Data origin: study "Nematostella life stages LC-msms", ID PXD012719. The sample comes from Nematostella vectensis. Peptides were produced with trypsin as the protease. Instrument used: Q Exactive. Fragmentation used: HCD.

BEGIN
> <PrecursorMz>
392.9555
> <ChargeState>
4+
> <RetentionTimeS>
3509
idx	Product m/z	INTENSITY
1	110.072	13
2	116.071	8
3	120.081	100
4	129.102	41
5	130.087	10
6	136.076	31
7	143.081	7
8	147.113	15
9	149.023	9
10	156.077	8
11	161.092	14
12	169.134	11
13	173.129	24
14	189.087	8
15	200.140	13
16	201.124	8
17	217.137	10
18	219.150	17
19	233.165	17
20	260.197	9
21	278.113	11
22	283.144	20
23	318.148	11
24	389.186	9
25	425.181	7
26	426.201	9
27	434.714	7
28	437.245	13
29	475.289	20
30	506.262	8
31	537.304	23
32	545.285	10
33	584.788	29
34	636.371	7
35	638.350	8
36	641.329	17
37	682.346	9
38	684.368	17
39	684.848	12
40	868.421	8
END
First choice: VTSLGKDWHRPC[Carbamidomethyl]L
ID confidence: high
PTMs: carbamidomethylation on C12
Formula: C69H109N21O19S
Theoretical neutral mass: 1567.7929 Da
Mass error: -0.0 ppm
Explained intensity: 25%
Cleavages seen: 7 of 12
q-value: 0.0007
Organism: Nematostella vectensis
Observed mass: 1567.793 Da
Order not fixed by the main ion series: V1-T2, G5-D7, P11-L13
Fragment ions:
- y3, 389.186
- y4, 545.285
- y5, 682.346
- y6, 868.421
- y6 2+, 434.714
- y9 2+, 584.788
- y10 2+, 641.329
- y11 2+, 684.848
- b2, 201.124
- y6-NH3 2+, 426.201
- a2, 173.129
- imm H, 110.072